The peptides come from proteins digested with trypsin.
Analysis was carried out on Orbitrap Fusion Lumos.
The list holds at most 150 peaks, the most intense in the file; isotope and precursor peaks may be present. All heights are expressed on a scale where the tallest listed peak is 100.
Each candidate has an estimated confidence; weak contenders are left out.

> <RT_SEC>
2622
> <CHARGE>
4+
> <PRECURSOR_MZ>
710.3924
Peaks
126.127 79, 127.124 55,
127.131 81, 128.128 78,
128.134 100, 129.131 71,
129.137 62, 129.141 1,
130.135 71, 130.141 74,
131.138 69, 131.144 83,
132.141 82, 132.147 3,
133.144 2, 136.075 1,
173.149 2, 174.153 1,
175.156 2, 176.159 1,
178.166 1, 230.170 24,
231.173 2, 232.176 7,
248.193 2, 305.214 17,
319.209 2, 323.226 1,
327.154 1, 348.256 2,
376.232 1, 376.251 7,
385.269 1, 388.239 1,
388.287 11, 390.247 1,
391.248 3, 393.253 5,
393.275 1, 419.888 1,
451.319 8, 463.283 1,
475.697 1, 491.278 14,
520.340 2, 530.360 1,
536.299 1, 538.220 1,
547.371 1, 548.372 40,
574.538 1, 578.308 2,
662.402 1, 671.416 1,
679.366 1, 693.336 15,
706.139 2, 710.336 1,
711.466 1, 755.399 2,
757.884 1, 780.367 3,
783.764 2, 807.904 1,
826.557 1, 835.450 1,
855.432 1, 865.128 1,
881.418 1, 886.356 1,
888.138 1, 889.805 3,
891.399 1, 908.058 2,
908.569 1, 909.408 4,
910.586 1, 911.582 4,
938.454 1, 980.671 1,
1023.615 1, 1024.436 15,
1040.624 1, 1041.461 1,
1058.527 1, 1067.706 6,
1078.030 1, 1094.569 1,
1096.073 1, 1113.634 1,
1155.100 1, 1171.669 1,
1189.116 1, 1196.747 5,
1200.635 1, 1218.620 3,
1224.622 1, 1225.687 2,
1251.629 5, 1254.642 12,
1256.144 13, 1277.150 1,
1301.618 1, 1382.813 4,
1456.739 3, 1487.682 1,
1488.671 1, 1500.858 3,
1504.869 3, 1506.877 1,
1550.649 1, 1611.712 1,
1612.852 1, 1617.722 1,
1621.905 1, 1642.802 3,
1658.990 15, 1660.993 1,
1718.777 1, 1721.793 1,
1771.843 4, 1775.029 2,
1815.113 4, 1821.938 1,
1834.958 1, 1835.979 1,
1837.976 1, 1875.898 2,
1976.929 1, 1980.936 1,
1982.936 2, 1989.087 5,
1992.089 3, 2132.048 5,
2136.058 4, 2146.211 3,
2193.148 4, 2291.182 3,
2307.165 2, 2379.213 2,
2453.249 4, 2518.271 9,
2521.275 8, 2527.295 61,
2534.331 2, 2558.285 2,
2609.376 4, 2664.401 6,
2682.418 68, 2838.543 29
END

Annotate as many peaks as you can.
451.319 (y1) | 548.372 (y2) | 980.671 (y3) | 1067.706 (y4) | 1196.747 (y5) | 1382.813 (y7) | 1815.113 (y8) | 908.058 (y8++) | 2146.211 (y11) | 376.251 (b1) | 491.278 (b2) | 578.308 (b3) | 693.336 (b4) | 780.367 (b5) | 909.408 (b6) | 1024.436 (b7) | 1456.739 (b8) | 1642.802 (b10) | 1771.843 (b11) | 2291.182 (b13) | 530.360 (y2-H2O) | 891.399 (b6-H2O) | 348.256 (a1) | 463.283 (a2) | 881.418 (a6) | 706.139 (prec-NH3++++) | 2838.543 (prec) | 305.214 (tag ion) | 126.127 (reporter ion) | 127.124 (reporter ion) | 127.131 (reporter ion) | 128.128 (reporter ion) | 128.134 (reporter ion) | 129.131 (reporter ion) | 129.137 (reporter ion) | 129.141 (reporter ion) | 130.135 (reporter ion) | 130.141 (reporter ion) | 131.138 (reporter ion) | 131.144 (reporter ion) | 132.141 (reporter ion) | 132.147 (reporter ion) | 133.144 (reporter ion)

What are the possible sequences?
(+304.21)-ADSDSEDK(+304.21)GEESK(+304.21)PK(+304.21) (prob. 99%)